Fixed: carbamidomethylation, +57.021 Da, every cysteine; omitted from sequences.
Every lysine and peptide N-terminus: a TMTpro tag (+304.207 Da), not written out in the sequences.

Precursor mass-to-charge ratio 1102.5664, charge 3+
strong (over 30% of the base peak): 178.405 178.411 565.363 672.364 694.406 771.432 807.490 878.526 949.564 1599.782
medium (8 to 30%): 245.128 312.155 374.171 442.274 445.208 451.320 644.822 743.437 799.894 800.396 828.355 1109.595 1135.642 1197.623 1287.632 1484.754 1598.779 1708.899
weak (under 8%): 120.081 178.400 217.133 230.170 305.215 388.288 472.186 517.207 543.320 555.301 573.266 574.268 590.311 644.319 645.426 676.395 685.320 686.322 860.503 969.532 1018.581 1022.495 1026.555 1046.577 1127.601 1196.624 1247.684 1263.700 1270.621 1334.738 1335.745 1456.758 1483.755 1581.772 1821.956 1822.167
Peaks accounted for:
- 120.08: immonium F
- 217.13: internal PF-CO
- 245.13: internal PF
- 305.22: whole tag
- 312.16: internal PVD
- 374.17: internal PFE
- 442.27: b1
- 445.21: internal PFEA
- 451.32: y1
- 472.19: internal CPVD
- 517.21: internal PTGTC
- 543.32: b2
- 555.30: b8-H2O++
- 565.36: y2
- 573.27: internal PFEAQ
- 644.32: b9++
- 644.82: b9++ M+1
- 672.36: b3
- 676.40: y3-H2O
- 685.32: internal PVDPFE
- 694.41: y3
- 743.44: a4
- 771.43: b4
- 799.89: b12++
- 800.40: b12++ M+1
- 807.49: y4
- 878.53: y5
- 949.56: y6
- 969.53: b6
- 1026.56: b7
- 1109.60: b8-H2O
- 1127.60: b8
- 1135.64: y7
- 1263.70: y8
- 1287.63: b9
- 1334.74: y9
- 1335.75: y9 M+1
- 1483.76: b11
- 1484.75: b11 M+1
- 1598.78: b12
- 1599.78: b12 M+1
Matches:
* HTEVPTGTCPVDPFEAQWAALENK, firm
Formula: C135[13C]14H227N33[15N]4O45S; Calculated mass: 3304.6684 Da; Error: +2.7 ppm; Explained intensity: 71%; Cleavages seen: 19 of 23; Protein: Protein numb homolog (NUMB, P49757)

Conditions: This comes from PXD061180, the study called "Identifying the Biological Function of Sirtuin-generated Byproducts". The specimen is from Homo sapiens. The study asks whether O-acetyl-ADP-ribose, a byproduct of sirtuin deacetylation, and related metabolites bind proteins. HCT116 cell lysates were treated with water or each metabolite, heated over a temperature gradient, and the soluble proteome was quantified in one TMTpro multiplex using a proteome integral solubility (PISA) assay. The runs are basic reversed-phase fractions of that single multiplex. The sample: strain: HCT116; material: cell lysate; extract: soluble fraction after 48-58 °C heat gradient; multiplexed treatments: water control, O-acetyl-ADP-ribose, ADP-ribose, nicotinamide, NAD, AMP (1 mM each). Digestion enzyme: trypsin. Instrument: Orbitrap Fusion Lumos; fragmentation: HCD.